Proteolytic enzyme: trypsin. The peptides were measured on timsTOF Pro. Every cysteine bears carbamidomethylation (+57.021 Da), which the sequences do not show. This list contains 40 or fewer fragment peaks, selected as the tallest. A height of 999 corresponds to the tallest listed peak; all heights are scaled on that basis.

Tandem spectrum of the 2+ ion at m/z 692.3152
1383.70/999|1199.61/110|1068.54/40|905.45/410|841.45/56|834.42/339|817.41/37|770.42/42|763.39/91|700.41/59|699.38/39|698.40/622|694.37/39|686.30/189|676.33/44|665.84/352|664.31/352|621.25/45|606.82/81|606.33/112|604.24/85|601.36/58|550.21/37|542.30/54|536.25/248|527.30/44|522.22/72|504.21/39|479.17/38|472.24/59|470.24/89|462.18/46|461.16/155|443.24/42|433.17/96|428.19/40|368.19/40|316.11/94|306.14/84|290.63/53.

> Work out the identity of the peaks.
306.14 int(AYA)
316.11 b3+
461.16 b4-H2O+
479.17 b4+
536.25 y5+
550.21 b5+
621.25 b6+
664.31 y6+
699.38 y7-CH4SO+
763.39 y7+
770.42 y8-CH4SO+
834.42 y8+
841.45 y9-CH4SO+
905.45 y9+

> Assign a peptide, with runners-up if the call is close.
EDAYAAVQGNAM(+15.99)K (confidence 0.99)